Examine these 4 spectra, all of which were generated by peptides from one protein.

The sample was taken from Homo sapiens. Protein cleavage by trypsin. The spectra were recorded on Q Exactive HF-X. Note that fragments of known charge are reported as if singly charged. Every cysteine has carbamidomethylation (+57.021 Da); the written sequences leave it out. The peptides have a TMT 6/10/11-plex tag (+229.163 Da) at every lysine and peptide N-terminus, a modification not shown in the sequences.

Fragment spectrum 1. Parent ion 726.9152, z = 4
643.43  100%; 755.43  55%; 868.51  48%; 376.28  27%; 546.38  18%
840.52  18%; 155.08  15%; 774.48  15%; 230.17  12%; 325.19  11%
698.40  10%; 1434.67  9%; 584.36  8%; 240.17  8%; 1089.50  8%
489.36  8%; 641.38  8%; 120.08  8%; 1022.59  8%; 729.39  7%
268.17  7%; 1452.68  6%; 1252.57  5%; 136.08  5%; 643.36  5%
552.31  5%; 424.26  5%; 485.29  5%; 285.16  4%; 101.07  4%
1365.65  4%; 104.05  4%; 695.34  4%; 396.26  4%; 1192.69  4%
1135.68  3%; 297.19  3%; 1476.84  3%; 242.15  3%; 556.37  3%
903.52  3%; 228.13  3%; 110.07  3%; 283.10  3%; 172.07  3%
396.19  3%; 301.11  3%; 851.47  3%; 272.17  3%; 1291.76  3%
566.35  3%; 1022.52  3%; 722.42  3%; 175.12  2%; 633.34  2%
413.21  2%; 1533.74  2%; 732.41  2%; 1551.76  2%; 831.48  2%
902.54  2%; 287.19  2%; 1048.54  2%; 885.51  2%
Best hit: GPTVGGGLPGIGVQGLEGNLQMPGIK (very strong)
Annotation:
643.43  100% y4; 755.43  55% b7; 868.51  48% b8; 376.28  27% y1; 546.38  18% y3
840.52  18% a8; 155.08  15% internal-PG; 774.48  15% y5; 230.17  12% intact tag; 325.19  11% internal-GGLP
698.40  10% b6; 1434.67  9% ?; 584.36  8% b4; 240.17  8% ?; 1089.50  8% ?
489.36  8% y2; 641.38  8% b5; 120.08  8% ?; 1022.59  8% b10; 729.39  7% ?
268.17  7% internal-GLP; 1452.68  6% ?; 1252.57  5% ?; 136.08  5% ?; 643.36  5% ?
552.31  5% internal-PGIGVQ; 424.26  5% internal-PGIGV; 485.29  5% b3; 285.16  4% internal-GVQ; 101.07  4% immonium Q
1365.65  4% ?; 104.05  4% immonium M; 695.34  4% ?; 396.26  4% ?; 1192.69  4% b12
1135.68  3% ?; 297.19  3% ?; 1476.84  3% b15; 242.15  3% internal-LQ; 556.37  3% a4
903.52  3% ?; 228.13  3% internal-VQ; 110.07  3% ?; 283.10  3% internal-EGN-H2O; 172.07  3% internal-GN
396.19  3% ?; 301.11  3% internal-EGN; 851.47  3% ?; 272.17  3% ?; 1291.76  3% b13
566.35  3% b4-H2O; 1022.52  3% ?; 722.42  3% ?; 175.12  2% ?; 633.34  2% ?
413.21  2% internal-GNLQ; 1533.74  2% ?; 732.41  2% ?; 1551.76  2% ?; 831.48  2% ?
902.54  2% y6; 287.19  2% b1; 1048.54  2% ?; 885.51  2% ?

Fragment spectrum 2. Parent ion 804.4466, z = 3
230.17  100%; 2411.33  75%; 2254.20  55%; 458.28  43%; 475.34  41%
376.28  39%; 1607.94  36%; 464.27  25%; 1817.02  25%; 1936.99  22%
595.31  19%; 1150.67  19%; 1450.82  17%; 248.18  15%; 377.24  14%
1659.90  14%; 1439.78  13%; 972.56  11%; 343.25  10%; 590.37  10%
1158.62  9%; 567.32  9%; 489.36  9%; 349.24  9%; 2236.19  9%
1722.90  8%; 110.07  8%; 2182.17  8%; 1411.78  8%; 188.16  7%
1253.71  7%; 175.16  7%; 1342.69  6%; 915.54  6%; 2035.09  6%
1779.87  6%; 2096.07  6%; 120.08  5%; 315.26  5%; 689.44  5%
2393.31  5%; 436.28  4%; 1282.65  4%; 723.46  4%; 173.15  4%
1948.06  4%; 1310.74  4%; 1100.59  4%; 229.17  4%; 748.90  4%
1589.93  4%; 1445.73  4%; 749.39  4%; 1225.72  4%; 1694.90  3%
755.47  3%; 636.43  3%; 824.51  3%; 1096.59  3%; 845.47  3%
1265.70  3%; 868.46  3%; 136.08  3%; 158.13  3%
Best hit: FSMPGFKGEGPEVDVK (very strong)
Annotation:
230.17  100% intact tag; 2411.33  75% prec; 2254.20  55% ?; 458.28  43% ?; 475.34  41% y2
376.28  39% y1; 1607.94  36% ?; 464.27  25% b2; 1817.02  25% y13; 1936.99  22% b14
595.31  19% b3; 1150.67  19% ?; 1450.82  17% ?; 248.18  15% ?; 377.24  14% b1
1659.90  14% ?; 1439.78  13% b9; 972.56  11% y7; 343.25  10% ?; 590.37  10% y3
1158.62  9% y9; 567.32  9% a3; 489.36  9% ?; 349.24  9% a1; 2236.19  9% ?
1722.90  8% b12; 110.07  8% ?; 2182.17  8% ?; 1411.78  8% a9; 188.16  7% ?
1253.71  7% b7; 175.16  7% ?; 1342.69  6% ?; 915.54  6% y6; 2035.09  6% y15
1779.87  6% ?; 2096.07  6% ?; 120.08  5% immonium F; 315.26  5% ?; 689.44  5% y4
2393.31  5% ?; 436.28  4% a2; 1282.65  4% ?; 723.46  4% ?; 173.15  4% ?
1948.06  4% y14; 1310.74  4% b8; 1100.59  4% ?; 229.17  4% ?; 748.90  4% b10^2
1589.93  4% ?; 1445.73  4% ?; 749.39  4% b5; 1225.72  4% a7; 1694.90  3% a12
755.47  3% ?; 636.43  3% ?; 824.51  3% ?; 1096.59  3% ?; 845.47  3% internal-PGFKGE
1265.70  3% ?; 868.46  3% ?; 136.08  3% ?; 158.13  3% ?

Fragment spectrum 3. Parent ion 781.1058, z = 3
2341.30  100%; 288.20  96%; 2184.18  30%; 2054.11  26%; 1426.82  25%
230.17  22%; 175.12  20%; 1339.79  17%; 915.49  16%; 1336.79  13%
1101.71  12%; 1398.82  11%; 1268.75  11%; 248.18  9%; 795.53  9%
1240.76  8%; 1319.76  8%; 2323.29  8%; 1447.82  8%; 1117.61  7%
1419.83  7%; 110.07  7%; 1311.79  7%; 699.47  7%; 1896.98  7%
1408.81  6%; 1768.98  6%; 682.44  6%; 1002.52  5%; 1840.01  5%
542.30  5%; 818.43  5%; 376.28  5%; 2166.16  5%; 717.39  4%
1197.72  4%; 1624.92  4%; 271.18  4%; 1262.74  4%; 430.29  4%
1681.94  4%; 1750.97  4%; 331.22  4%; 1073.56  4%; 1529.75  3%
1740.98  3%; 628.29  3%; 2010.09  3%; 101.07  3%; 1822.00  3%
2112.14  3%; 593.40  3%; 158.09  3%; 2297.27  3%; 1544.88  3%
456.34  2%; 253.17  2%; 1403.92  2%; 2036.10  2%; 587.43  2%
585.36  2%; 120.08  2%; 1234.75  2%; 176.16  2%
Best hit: TVIRLPSGSGAASPTGSAVDIR (very strong)
Annotation:
2341.30  100% prec; 288.20  96% y2; 2184.18  30% ?; 2054.11  26% b20; 1426.82  25% b13
230.17  22% intact tag; 175.12  20% y1; 1339.79  17% b12; 915.49  16% y9; 1336.79  13% ?
1101.71  12% ?; 1398.82  11% a13; 1268.75  11% b11; 248.18  9% ?; 795.53  9% b5-NH3
1240.76  8% a11; 1319.76  8% ?; 2323.29  8% ?; 1447.82  8% ?; 1117.61  7% ?
1419.83  7% ?; 110.07  7% ?; 1311.79  7% a12; 699.47  7% b4; 1896.98  7% ?
1408.81  6% b13-H2O; 1768.98  6% b17; 682.44  6% b4-NH3; 1002.52  5% y10; 1840.01  5% b18
542.30  5% ?; 818.43  5% y8; 376.28  5% ?; 2166.16  5% ?; 717.39  4% y7
1197.72  4% b10; 1624.92  4% b15; 271.18  4% y2-NH3; 1262.74  4% ?; 430.29  4% b2
1681.94  4% b16; 1750.97  4% b17-H2O; 331.22  4% b1; 1073.56  4% y11; 1529.75  3% y17
1740.98  3% a17; 628.29  3% ?; 2010.09  3% ?; 101.07  3% ?; 1822.00  3% b18-H2O
2112.14  3% ?; 593.40  3% ?; 158.09  3% y1-NH3; 2297.27  3% ?; 1544.88  3% ?
456.34  2% ?; 253.17  2% ?; 1403.92  2% ?; 2036.10  2% b20-H2O; 587.43  2% ?
585.36  2% ?; 120.08  2% ?; 1234.75  2% ?; 176.16  2% ?

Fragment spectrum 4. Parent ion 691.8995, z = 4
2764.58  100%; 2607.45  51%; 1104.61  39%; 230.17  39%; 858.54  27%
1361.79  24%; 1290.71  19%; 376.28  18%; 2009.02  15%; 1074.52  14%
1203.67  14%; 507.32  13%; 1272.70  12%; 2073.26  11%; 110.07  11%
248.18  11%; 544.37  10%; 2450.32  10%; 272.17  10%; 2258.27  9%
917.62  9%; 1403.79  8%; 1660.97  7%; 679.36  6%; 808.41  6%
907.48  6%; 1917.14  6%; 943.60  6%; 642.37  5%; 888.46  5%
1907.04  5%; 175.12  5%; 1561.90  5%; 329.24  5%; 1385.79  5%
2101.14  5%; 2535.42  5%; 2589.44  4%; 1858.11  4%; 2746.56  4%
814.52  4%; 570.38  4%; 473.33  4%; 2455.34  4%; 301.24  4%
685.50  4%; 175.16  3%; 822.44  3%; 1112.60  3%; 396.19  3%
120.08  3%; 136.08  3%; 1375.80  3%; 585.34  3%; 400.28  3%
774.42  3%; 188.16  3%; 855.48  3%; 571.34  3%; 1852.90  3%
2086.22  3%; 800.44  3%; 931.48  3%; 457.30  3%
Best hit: VKGDMDVSLPKVEGDMK (very strong)
Annotation:
2764.58  100% prec; 2607.45  51% ?; 1104.61  39% b6; 230.17  39% intact tag; 858.54  27% b4
1361.79  24% y8; 1290.71  19% b8; 376.28  18% y1; 2009.02  15% ?; 1074.52  14% ?
1203.67  14% b7; 507.32  13% y2; 1272.70  12% b8-H2O; 2073.26  11% ?; 110.07  11% ?
248.18  11% ?; 544.37  10% ?; 2450.32  10% ?; 272.17  10% ?; 2258.27  9% b15
917.62  9% ?; 1403.79  8% b9; 1660.97  7% y11; 679.36  6% y4; 808.41  6% y5
907.48  6% y6; 1917.14  6% ?; 943.60  6% ?; 642.37  5% ?; 888.46  5% ?
1907.04  5% y13; 175.12  5% ?; 1561.90  5% y10; 329.24  5% b1; 1385.79  5% b9-H2O
2101.14  5% ?; 2535.42  5% ?; 2589.44  4% ?; 1858.11  4% b11; 2746.56  4% ?
814.52  4% ?; 570.38  4% ?; 473.33  4% ?; 2455.34  4% ?; 301.24  4% a1
685.50  4% ?; 175.16  3% ?; 822.44  3% ?; 1112.60  3% ?; 396.19  3% ?
120.08  3% ?; 136.08  3% ?; 1375.80  3% a9; 585.34  3% ?; 400.28  3% ?
774.42  3% ?; 188.16  3% ?; 855.48  3% internal-PKVEGD; 571.34  3% ?; 1852.90  3% ?
2086.22  3% b13; 800.44  3% ?; 931.48  3% ?; 457.30  3% ?

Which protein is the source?
Neuroblast differentiation-associated protein AHNAK (AHNAK, Q09666).